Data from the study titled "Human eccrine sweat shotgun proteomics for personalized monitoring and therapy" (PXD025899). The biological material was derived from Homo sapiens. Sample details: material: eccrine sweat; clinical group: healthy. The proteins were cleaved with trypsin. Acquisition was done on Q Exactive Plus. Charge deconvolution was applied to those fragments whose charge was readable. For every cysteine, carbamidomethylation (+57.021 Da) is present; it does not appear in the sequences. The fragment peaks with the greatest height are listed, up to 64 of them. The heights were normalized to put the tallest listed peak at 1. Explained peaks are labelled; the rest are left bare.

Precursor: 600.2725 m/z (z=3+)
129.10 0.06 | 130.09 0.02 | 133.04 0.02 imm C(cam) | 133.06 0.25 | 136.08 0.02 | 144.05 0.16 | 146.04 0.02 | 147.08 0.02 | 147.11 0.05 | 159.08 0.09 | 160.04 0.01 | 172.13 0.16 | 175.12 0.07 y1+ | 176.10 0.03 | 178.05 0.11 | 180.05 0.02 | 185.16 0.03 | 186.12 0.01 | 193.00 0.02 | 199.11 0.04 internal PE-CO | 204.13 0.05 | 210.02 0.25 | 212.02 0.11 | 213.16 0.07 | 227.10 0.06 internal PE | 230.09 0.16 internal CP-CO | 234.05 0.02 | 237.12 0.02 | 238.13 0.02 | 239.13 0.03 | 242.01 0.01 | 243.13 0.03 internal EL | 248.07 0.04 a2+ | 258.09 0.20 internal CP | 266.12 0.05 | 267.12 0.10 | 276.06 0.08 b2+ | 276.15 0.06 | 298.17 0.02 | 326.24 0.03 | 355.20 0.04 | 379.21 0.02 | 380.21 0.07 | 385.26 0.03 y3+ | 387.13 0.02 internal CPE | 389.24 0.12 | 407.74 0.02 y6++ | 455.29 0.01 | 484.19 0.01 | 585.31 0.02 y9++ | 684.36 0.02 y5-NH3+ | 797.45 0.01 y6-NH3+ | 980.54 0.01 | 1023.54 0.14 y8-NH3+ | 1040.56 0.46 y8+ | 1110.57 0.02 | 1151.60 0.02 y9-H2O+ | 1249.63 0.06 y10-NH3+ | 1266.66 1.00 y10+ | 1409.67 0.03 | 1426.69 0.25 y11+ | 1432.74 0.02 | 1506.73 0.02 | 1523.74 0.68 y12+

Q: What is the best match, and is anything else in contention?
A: DCPCPEPELCRPIR
Posterior probability: 99%